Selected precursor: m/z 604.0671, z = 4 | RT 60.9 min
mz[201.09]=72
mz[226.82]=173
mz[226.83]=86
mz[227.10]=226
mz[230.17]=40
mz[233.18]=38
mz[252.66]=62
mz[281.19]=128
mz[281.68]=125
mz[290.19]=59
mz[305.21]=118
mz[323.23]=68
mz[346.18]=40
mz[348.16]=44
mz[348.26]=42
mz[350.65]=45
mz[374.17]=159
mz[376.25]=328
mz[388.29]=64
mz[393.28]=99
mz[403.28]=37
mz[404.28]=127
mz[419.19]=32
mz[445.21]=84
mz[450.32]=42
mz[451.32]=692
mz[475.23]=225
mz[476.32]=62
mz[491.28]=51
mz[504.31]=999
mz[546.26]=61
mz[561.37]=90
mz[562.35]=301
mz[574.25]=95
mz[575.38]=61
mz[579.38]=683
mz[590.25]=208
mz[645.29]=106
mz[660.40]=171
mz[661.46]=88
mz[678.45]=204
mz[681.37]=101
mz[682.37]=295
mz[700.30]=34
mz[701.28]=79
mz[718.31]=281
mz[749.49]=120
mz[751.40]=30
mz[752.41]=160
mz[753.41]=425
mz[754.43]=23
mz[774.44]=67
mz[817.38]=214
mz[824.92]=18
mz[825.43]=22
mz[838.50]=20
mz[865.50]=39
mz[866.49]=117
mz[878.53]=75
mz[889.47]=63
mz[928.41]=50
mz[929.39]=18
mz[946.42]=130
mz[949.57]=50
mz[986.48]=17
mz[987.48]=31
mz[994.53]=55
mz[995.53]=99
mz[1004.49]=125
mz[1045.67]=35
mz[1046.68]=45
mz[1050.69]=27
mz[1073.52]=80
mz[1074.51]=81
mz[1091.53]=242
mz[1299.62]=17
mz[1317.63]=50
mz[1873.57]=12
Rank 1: [TMTpro]-AQVGNDDSPEFAEAVQK[TMTpro]
Conf.: secure, 99%
Modifications: a TMTpro tag on the N-terminus and a TMTpro tag on K17
Theoretical neutral mass: 2412.2418 Da
Matched intensity: 59%
Backbone bonds with an ion: 14 of 16
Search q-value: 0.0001
Stretches of unproven order: V3-G4, P9-E10
Fragment matches: 451.32 = y1; 579.38 = y2; 290.19 = y2²⁺; 678.45 = y3; 749.49 = y4; 878.53 = y5; 949.57 = y6; 376.25 = b1; 504.31 = b2; 660.40 = b4; 774.44 = b5; 889.47 = b6; 1004.49 = b7; 1091.53 = b8; 1317.63 = b10; 561.37 = y2-H2O; 562.35 = y2-NH3; 281.68 = y2-NH3²⁺; 986.48 = b7-H2O; 987.48 = b7-NH3; 1073.52 = b8-H2O; 1074.51 = b8-NH3; 1299.62 = b10-H2O; 348.26 = a1; 476.32 = a2; 575.38 = a3; 201.09 = internal AE; 227.10 = internal PE; 348.16 = internal EFA; 374.17 = internal PEF; 419.19 = internal FAEA; 445.21 = internal PEFA; 574.25 = internal PEFAE; 645.29 = internal PEFAEA; 305.21 = tag ion

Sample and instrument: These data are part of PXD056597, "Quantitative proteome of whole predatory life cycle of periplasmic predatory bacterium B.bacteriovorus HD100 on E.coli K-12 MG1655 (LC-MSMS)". The sample is from Bdellovibrio bacteriovorus HD100. Sample conditions: strain: HD100 and K-12 MG1655; material: cell pellet; genotype: wild type; medium: Ca/HEPES buffer. Protease for the digest: trypsin. The peptides were measured on Orbitrap Fusion Lumos.